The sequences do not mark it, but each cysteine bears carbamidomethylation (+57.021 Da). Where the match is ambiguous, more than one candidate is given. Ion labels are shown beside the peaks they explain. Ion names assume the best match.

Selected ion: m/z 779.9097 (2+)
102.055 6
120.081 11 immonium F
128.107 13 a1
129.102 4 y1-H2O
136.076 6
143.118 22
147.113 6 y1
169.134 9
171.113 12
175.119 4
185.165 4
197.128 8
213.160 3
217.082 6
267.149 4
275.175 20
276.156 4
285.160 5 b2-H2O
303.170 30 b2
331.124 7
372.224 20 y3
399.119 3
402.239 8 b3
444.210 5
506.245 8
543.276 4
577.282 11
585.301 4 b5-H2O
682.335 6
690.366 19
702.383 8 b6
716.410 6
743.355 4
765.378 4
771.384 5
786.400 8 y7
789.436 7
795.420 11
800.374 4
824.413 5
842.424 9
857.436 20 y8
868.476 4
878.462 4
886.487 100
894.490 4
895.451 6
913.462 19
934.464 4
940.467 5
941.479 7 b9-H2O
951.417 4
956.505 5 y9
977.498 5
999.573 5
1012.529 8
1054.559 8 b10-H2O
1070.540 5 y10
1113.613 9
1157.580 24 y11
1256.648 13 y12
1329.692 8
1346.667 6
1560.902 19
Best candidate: (+42.01)-IFVSNVAADLDPQK
Chance of being right: 0.80
Precursor neutral mass: 1557.805 Da

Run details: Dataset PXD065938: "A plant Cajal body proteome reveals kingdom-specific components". Sample origin: Nicotiana benthamiana. The protease here was trypsin. The peak lists were processed by MaxQuant, which moves fragments of known charge to their 1+ m/z.